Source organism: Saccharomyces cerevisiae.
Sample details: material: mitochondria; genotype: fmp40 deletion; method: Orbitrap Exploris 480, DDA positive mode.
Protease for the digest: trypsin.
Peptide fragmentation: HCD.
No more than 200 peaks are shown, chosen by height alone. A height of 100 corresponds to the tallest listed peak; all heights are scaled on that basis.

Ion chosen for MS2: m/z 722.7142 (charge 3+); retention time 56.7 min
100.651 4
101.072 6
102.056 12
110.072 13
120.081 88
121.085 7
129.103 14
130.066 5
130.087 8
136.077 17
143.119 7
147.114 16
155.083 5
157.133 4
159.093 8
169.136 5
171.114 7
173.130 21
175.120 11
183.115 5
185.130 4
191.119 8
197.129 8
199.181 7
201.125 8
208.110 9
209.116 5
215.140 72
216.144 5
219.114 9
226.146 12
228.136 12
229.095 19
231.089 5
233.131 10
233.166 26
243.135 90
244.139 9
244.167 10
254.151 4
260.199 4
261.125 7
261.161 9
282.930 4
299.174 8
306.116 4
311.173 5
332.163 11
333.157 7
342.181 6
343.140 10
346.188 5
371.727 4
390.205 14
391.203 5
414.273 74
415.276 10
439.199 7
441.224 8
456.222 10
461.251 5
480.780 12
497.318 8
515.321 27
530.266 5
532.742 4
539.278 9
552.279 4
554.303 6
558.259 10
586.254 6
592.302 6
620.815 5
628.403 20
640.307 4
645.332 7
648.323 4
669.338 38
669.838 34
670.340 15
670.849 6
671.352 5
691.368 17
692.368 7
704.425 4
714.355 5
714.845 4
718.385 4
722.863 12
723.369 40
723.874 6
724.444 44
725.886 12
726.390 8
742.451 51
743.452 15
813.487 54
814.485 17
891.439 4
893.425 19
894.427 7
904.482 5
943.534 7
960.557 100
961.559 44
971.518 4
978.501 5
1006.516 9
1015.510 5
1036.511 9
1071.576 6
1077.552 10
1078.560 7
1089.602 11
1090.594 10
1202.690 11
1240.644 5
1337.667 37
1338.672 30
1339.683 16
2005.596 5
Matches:
* FLNNNLIPYALSDHIHER | near certain
Chemical formula: C98H148N28O28; Calculated monoisotopic mass: 2165.1018 Da; Explained intensity: 31%; Cleavages seen: 11 of 17; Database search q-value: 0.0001; Organism: Saccharomyces cerevisiae; Neutral mass: 2165.121 Da; Stretches of unproven order: F1-L2, N3-L6, S12-D13, H16-E17
Marked peaks:
m/z 102.056: imm. E
m/z 110.072: imm. H
m/z 120.081: imm. F
m/z 121.085: imm. F isotope
m/z 136.077: imm. Y
m/z 175.120: y(1)
m/z 233.166: a(2)
m/z 261.161: b(2)
m/z 332.163: internal PYA
m/z 342.181: internal LNN
m/z 343.140: internal NNN
m/z 346.188: y(5)²⁺
m/z 441.224: y(3)
m/z 456.222: internal LNNN
m/z 530.266: y(9)-H2O²⁺
m/z 539.278: y(9)²⁺
m/z 554.303: y(4)
m/z 620.815: y(10)²⁺
m/z 669.338: y(11)²⁺
m/z 669.838: y(11)²⁺ isotope
m/z 670.340: y(11)²⁺ 2nd isotope
m/z 691.368: y(5)
m/z 692.368: y(5) isotope
m/z 725.886: y(12)²⁺
m/z 726.390: y(12)²⁺ isotope
m/z 893.425: y(7)
m/z 894.427: y(7) isotope
m/z 1006.516: y(8)
m/z 1071.576: b(9)-H2O
m/z 1077.552: y(9)
m/z 1078.560: y(9) isotope
m/z 1337.667: y(11)
m/z 1338.672: y(11) isotope
m/z 1339.683: y(11) 2nd isotope